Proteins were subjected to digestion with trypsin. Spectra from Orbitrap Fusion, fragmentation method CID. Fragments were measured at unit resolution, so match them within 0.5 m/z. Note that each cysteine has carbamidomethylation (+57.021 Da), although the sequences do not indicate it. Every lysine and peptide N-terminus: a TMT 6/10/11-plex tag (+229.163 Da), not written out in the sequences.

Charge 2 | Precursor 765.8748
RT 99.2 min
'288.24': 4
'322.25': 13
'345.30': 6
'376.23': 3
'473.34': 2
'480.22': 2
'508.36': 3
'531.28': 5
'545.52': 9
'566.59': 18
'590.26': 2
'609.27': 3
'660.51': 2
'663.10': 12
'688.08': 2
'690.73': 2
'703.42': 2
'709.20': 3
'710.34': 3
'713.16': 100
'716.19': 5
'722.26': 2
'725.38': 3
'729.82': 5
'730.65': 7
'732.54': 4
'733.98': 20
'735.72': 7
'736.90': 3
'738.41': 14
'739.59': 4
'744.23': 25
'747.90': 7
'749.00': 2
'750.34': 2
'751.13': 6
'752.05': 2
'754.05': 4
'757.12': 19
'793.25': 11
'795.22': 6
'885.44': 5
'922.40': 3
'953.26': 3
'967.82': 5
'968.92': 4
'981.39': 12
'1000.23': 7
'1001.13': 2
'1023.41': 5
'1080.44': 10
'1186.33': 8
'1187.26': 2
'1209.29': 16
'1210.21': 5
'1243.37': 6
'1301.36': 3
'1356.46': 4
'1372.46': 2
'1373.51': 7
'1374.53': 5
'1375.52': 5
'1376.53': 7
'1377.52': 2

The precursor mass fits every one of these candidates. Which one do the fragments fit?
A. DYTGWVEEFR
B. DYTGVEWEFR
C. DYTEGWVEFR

DYTEGWVEFR, labeled C. b and y ions matched to peaks: 10 for A, 10 for B and 14 for C.

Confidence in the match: 99%
Interpreted peaks: y2 322.25, b1 345.30, a2 480.22, b2 508.36, b3 609.27, b4 738.41, b4+i 739.59, parent-H2O^2 757.12, y6 793.25, b5 795.22, y7 922.40, b6 981.39, y8 1023.41, b7 1080.44, b8 1209.29, b8+i 1210.21, b9 1356.46